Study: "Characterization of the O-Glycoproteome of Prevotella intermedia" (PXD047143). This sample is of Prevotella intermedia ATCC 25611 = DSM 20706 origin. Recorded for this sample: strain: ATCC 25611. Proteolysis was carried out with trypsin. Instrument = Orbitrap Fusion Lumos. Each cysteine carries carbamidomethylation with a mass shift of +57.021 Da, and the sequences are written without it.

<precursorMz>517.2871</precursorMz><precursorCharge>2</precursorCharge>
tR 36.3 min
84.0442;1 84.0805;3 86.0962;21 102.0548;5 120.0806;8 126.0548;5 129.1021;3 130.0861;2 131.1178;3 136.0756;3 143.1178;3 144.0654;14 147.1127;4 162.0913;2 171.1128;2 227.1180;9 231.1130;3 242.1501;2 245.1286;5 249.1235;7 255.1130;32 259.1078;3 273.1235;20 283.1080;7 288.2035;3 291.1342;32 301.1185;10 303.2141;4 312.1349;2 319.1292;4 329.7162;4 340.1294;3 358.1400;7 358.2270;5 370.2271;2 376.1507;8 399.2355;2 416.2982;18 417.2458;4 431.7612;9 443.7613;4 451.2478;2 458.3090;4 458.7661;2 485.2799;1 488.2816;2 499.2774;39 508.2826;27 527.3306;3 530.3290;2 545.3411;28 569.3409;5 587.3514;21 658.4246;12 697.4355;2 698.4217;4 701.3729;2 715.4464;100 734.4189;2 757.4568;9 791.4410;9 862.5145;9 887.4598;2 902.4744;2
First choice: [Acetyl]-EFGLELRK [85%]
PTMs: acetylation on the N-terminus
Molecular formula: C47H76N12O14
Monoisotopic mass: 1032.5604 Da
Precursor mass error: -0.7 ppm
Cleavages seen: 7 of 7
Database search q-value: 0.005
Residues whose order the peaks leave open: none
Peak assignments:
Imm-E-H2O: 84.0442
Imm-K-NH3: 84.0805
Imm-L/I: 86.0962
Imm-E: 102.0548
Imm-F: 120.0806
y1-H2O+: 129.1021
y1-NH3+: 130.0861
internal GL-CO: 143.1178
a1+: 144.0654
y1+: 147.1127
internal GL: 171.1128
a2+: 291.1342
b2-H2O+: 301.1185
y2+: 303.2141
b2+: 319.1292
y5++: 329.7162
b3-H2O+: 358.1400
y6++: 358.2270
b3+: 376.1507
internal ELR: 399.2355
y3+: 416.2982
y7++: 431.7612
precursor-H2O++: 508.2826
y4-H2O+: 527.3306
y4+: 545.3411
y5+: 658.4246
y6-H2O+: 697.4355
y6-NH3+: 698.4217
y6+: 715.4464
y7+: 862.5145
b7+: 887.4598